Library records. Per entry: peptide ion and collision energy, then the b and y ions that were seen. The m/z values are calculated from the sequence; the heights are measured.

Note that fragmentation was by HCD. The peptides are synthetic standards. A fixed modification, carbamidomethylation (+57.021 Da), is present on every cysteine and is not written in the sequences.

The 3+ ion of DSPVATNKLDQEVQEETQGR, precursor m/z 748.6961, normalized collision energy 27
175.119 / 5 = y1, 203.066 / 8 = b2, 232.140 / 16 = y2, 300.119 / 13 = b3,
360.199 / 11 = y3, 399.187 / 16 = b4, 424.199 / 11 = y7(2+), 461.247 / 26 = y4,
470.225 / 11 = b5, 473.733 / 8 = y8(2+), 571.272 / 5 = b6, 585.293 / 8 = b11(2+),
590.289 / 37 = y5, 602.284 / 3 = y10(2+), 649.815 / 26 = b12(2+), 699.349 / 11 = b13(2+),
719.332 / 74 = y6, 780.387 / 8 = y13(2+), 827.900 / 5 = b15(2+), 837.408 / 13 = y14(2+),
847.390 / 100 = y7, 887.932 / 42 = y15(2+), 923.451 / 95 = y16(2+), 926.494 / 5 = b9,
946.459 / 29 = y8, 972.985 / 29 = y17(2+), 1021.511 / 26 = y18(2+), 1041.521 / 8 = b10,
1075.501 / 11 = y9, 1169.580 / 8 = b11, 1203.560 / 3 = y10, 1298.622 / 11 = b12,
1318.587 / 5 = y11, 1397.691 / 8 = b13, 1431.671 / 5 = y12

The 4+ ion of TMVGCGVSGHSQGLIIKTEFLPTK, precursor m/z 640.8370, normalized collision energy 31
147.113 / 25 = y1, 233.095 / 100 = b2, 248.160 / 10 = y2, 332.164 / 8 = b3,
345.213 / 83 = y3, 389.185 / 2 = b4, 458.297 / 10 = y4, 482.279 / 13 = y8(2+),
538.821 / 8 = y9(2+), 571.330 / 4 = y15(3+), 590.337 / 2 = y16(3+), 595.363 / 2 = y10(2+),
605.366 / 8 = y5, 619.347 / 29 = y17(3+), 652.370 / 4 = y18(3+), 671.377 / 15 = y19(3+),
680.416 / 2 = y12(2+), 724.721 / 19 = y20(3+), 734.408 / 8 = y6, 743.728 / 48 = y21(3+),
771.729 / 2 = b22(3+), 776.751 / 35 = y22(3+), 787.961 / 13 = y14(2+), 805.412 / 4 = b23(3+),
820.431 / 2 = y23(3+), 835.456 / 38 = y7, 856.491 / 10 = y15(2+), 885.001 / 12 = y16(2+),
928.517 / 38 = y17(2+), 963.551 / 23 = y8, 978.052 / 6 = y18(2+), 1006.562 / 19 = y19(2+),
1076.635 / 13 = y9, 1086.578 / 6 = y20(2+), 1115.089 / 8 = y21(2+), 1189.719 / 6 = y10,
1359.825 / 4 = y12, 1574.915 / 2 = y14

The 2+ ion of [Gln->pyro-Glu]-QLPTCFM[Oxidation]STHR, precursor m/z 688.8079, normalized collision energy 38
175.119 / 100 = y1, 225.123 / 7 = b2, 312.178 / 43 = y2, 322.176 / 19 = b3,
397.684 / 7 = y6(2+), 413.226 / 34 = y3, 423.224 / 15 = b4, 477.700 / 23 = y7(2+),
500.258 / 82 = y4, 528.224 / 13 = y8(2+), 576.750 / 28 = y9(2+), 647.293 / 43 = y5,
794.361 / 53 = y6, 954.392 / 42 = y7, 1055.440 / 34 = y8, 1065.438 / 6 = b9,
1152.492 / 7 = y9

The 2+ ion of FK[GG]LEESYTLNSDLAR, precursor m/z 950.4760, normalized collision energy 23
175.119 / 21 = y1, 246.156 / 10 = y2, 359.240 / 11 = y3, 390.214 / 62 = b2,
503.298 / 43 = b3, 561.299 / 16 = y5, 632.340 / 28 = b4, 675.342 / 41 = y6,
761.383 / 30 = b5, 788.426 / 33 = y7, 848.415 / 22 = b6, 876.942 / 29 = y14(2+),
889.474 / 63 = y8, 1011.478 / 34 = b7, 1052.537 / 31 = y9, 1112.526 / 24 = b8,
1139.569 / 56 = y10, 1225.610 / 22 = b9, 1268.612 / 49 = y11, 1339.653 / 14 = b10,
1397.654 / 55 = y12, 1510.738 / 100 = y13

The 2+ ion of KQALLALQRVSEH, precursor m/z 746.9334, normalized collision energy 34
156.077 / 82 = y1, 257.161 / 23 = b2, 285.119 / 7 = y2, 328.198 / 23 = b3,
372.151 / 17 = y3, 441.282 / 23 = b4, 470.254 / 3 = y8(2+), 471.220 / 8 = y4,
511.827 / 2 = b9(2+), 526.796 / 4 = y9(2+), 554.366 / 15 = b5, 583.338 / 2 = y10(2+),
604.877 / 3 = b11(2+), 618.857 / 9 = y11(2+), 625.403 / 10 = b6, 627.321 / 14 = y5,
669.399 / 7 = b12(2+), 682.886 / 10 = y12(2+), 755.379 / 25 = y6, 866.546 / 3 = b8,
868.464 / 45 = y7, 939.501 / 100 = y8, 1022.647 / 4 = b9, 1052.585 / 86 = y9,
1121.715 / 4 = b10, 1165.669 / 45 = y10, 1208.747 / 4 = b11, 1236.706 / 96 = y11,
1337.790 / 22 = b12, 1364.765 / 22 = y12

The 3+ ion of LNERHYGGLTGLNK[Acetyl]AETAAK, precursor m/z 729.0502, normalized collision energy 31
147.113 / 49 = y1, 218.150 / 20 = y2, 228.134 / 33 = b2, 390.235 / 16 = y4,
464.225 / 81 = b8(2+), 519.277 / 18 = y5, 520.767 / 47 = b9(2+), 590.314 / 71 = y6,
599.802 / 100 = b11(2+), 650.337 / 71 = b5, 713.365 / 14 = b13(2+), 760.420 / 19 = y7,
798.418 / 15 = b14(2+), 833.937 / 20 = b15(2+), 874.463 / 70 = y8, 927.443 / 37 = b8,
979.508 / 15 = y18(2+), 1040.527 / 37 = b9, 1044.568 / 70 = y10, 1145.616 / 54 = y11

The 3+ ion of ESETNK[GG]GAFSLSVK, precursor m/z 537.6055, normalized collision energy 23
147.113 / 5 = y1, 217.082 / 5 = b2, 246.181 / 3 = y2, 267.168 / 4 = y5(2+),
333.213 / 7 = y3, 340.703 / 32 = y6(2+), 376.221 / 5 = y7(2+), 402.180 / 4 = b6(2+),
404.732 / 4 = y8(2+), 430.691 / 2 = b7(2+), 446.297 / 13 = y4, 466.209 / 2 = b8(2+),
525.801 / 22 = y9(2+), 533.329 / 53 = y5, 582.822 / 13 = y10(2+), 633.346 / 19 = y11(2+),
680.398 / 100 = y6, 697.867 / 11 = y12(2+), 741.383 / 8 = y13(2+), 751.435 / 29 = y7,
808.456 / 62 = y8, 931.412 / 2 = b8

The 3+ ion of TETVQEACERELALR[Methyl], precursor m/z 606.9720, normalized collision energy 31
189.135 / 5 = y1, 231.098 / 24 = b2, 332.145 / 8 = b3, 386.245 / 2 = y6(2+),
450.767 / 1 = y7(2+), 486.340 / 2 = y4, 530.782 / 4 = y8(2+), 566.301 / 18 = y9(2+),
615.382 / 1 = y5, 630.822 / 26 = y10(2+), 694.851 / 71 = y11(2+), 744.385 / 36 = y12(2+),
794.909 / 100 = y13(2+), 859.431 / 5 = y14(2+)

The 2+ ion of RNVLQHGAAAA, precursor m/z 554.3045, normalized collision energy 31
161.092 / 3 = y2, 232.129 / 2 = y3, 360.188 / 2 = y5, 370.220 / 2 = b3,
374.714 / 13 = b6(2+), 403.225 / 44 = b7(2+), 438.744 / 77 = b8(2+), 474.262 / 100 = b9(2+),
483.304 / 5 = b4, 497.247 / 7 = y6, 509.781 / 48 = b10(2+), 611.362 / 16 = b5,
625.305 / 1 = y7, 748.421 / 11 = b6, 805.443 / 2 = b7, 876.480 / 2 = b8

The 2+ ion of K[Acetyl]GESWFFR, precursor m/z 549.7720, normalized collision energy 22
175.119 / 34 = y1, 228.134 / 67 = b2, 322.187 / 52 = y2, 357.177 / 78 = b3,
444.209 / 30 = b4, 469.256 / 73 = y3, 630.288 / 20 = b5, 655.335 / 51 = y4,
742.367 / 100 = y5, 777.357 / 22 = b6, 871.410 / 85 = y6, 924.425 / 14 = b7,
928.431 / 78 = y7